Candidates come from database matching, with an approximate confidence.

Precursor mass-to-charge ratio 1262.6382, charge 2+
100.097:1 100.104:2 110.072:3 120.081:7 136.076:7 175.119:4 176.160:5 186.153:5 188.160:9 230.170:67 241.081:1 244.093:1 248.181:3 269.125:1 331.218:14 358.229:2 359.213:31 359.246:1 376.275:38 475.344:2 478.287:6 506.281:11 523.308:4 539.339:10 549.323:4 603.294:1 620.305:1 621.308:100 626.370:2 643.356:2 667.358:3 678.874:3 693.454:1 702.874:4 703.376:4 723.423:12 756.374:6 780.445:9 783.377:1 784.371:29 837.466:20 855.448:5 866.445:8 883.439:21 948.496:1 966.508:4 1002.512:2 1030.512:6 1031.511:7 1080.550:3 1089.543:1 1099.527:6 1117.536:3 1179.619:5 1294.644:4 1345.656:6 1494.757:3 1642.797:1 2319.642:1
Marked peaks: 120.081: imm F | 136.076: imm Y | 230.170: cleaved tag | 244.093: int(NE) | 331.218: a1 | 359.213: b1 | 359.246: y1-17 | 376.275: y1 | 478.287: a2 | 506.281: b2 | 539.339: y2 | 603.294: b3-18 | 621.308: b3 | 626.370: y3 | 723.423: y4 | 756.374: a4 | 780.445: y5 | 784.371: b4 | 837.466: y6 | 855.448: a5 | 883.439: b5 | 948.496: y7-18 | 966.508: y7 | 1002.512: a6 | 1030.512: b6 | 1031.511: b6 iso1 | 1080.550: y8 | 1089.543: a7 | 1099.527: b7-18 | 1117.536: b7 | 1179.619: y9 | 1294.644: y10 | 1345.656: b9 | 1494.757: y12
Possible identities:
* (+229.16)-EFDYVFSIDVNEGGPSYK(+229.16), 99%
Mods: a TMT 6/10/11-plex tag on the N-terminus and a TMT 6/10/11-plex tag on K18 | Chemical formula: C111[13C]8H172N22[15N]2O36 | Intensity explained: 86% | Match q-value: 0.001 | Source protein: Phospholipase A-2-activating protein (Plaa, P27612) | Location: 400-417 | Species: Mus musculus | Residues whose order the peaks leave open: none

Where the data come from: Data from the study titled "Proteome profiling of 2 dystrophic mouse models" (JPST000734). The sample was obtained from Mus musculus. Protease for the digest: trypsin. Instrument = Q Exactive; fragmentation = HCD.